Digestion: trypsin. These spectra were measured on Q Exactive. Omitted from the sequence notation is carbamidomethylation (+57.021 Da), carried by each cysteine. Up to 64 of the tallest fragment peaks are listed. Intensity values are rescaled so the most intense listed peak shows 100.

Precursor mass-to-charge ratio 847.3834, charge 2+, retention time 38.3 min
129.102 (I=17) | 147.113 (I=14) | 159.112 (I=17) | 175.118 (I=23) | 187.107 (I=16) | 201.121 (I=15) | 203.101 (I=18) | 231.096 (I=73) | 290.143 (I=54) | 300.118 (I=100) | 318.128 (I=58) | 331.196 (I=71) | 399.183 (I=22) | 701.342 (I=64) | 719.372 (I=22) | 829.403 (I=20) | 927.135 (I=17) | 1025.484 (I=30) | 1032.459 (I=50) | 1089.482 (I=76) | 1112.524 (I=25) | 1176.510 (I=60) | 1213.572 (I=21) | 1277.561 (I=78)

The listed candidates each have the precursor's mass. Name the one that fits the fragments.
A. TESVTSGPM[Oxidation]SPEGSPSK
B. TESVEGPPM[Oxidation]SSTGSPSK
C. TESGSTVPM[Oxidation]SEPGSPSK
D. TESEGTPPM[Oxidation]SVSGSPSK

TESVTSGPM[Oxidation]SPEGSPSK, candidate A. In terms of matched b and y ions, the counts are 9 for A, 5 for B, 6 for C and 4 for D.

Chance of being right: 0.99
Peaks accounted for: 129.102 (y1-H2O) | 147.113 (y1) | 159.112 (int. SV-CO) | 187.107 (int. SV) | 201.121 (int. VT) | 203.101 (a2) | 231.096 (b2) | 300.118 (b3-H2O) | 318.128 (b3) | 331.196 (y3) | 399.183 (b4-H2O) | 701.342 (y7) | 1025.484 (y11-CH4SO) | 1032.459 (y10) | 1089.482 (y11) | 1176.510 (y12) | 1277.561 (y13)